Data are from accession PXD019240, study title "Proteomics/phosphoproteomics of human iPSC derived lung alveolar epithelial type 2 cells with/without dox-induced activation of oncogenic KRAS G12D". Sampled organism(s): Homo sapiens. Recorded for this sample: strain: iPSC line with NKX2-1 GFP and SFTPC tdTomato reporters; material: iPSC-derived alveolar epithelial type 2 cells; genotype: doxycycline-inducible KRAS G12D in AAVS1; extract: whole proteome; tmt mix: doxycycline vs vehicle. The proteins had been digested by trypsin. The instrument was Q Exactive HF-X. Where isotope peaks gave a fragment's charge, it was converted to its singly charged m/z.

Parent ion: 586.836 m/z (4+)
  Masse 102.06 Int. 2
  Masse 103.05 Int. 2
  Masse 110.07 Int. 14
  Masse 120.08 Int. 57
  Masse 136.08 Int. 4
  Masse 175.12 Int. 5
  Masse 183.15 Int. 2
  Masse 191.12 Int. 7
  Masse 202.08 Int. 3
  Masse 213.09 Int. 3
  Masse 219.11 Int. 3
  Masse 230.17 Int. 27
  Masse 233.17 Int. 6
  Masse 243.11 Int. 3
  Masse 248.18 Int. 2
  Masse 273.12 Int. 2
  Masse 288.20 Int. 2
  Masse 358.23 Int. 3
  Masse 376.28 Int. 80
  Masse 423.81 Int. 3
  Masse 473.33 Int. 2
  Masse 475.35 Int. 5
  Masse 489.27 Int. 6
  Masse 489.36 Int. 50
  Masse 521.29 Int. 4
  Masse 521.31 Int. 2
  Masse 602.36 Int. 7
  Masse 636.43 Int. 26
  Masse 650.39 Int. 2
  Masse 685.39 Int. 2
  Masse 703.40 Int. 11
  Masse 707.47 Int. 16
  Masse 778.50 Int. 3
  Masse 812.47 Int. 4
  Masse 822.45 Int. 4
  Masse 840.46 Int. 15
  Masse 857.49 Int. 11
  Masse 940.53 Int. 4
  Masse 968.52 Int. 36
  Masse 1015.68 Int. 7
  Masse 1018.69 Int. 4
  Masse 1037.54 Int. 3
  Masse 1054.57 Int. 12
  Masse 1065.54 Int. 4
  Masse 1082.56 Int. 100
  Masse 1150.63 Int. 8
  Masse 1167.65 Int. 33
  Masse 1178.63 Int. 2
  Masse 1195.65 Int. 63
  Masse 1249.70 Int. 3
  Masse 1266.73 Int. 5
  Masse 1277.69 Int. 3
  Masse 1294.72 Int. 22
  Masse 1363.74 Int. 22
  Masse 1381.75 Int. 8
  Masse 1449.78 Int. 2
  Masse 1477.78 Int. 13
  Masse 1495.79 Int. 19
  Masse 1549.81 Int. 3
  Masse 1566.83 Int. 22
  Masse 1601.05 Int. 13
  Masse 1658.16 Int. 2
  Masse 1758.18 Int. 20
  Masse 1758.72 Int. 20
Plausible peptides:
1. [TMT6plex]-GAMITHQNIVSNAAAFLK[TMT6plex] (0.99)
Modified residues: a TMT 6/10/11-plex tag on the N-terminus and a TMT 6/10/11-plex tag on K18; Elemental formula: C99[13C]8H176N26[15N]2O28S; Backbone bonds with an ion: 16 of 17; Protein match: Long-chain-fatty-acid--CoA ligase 5 (ACSL5, Q9ULC5); Observed mass: 2343.315 Da
Fragment annotation:
- 110.07: imm. H
- 120.08: imm. F
- 191.12: AF-CO internal
- 202.08: SN internal
- 219.11: AF internal
- 230.17: cleaved tag
- 243.11: QN internal
- 273.12: SNA internal
- 358.23: b2
- 376.28: y1
- 489.27: b3
- 489.36: y2
- 602.36: b4
- 636.43: y3
- 685.39: b5-H2O
- 703.40: b5
- 707.47: y4
- 778.50: y5
- 812.47: y13-H2O++
- 822.45: b6-H2O
- 840.46: b6
- 940.53: a7
- 968.52: b7
- 1054.57: a8
- 1065.54: b8-NH3
- 1082.56: b8
- 1167.65: a9
- 1178.63: b9-NH3
- 1195.65: b9
- 1266.73: a10
- 1277.69: b10-NH3
- 1294.72: b10
- 1363.74: b11-H2O
- 1381.75: b11
- 1477.78: b12-H2O
- 1495.79: b12
- 1549.81: b13-NH3
- 1566.83: b13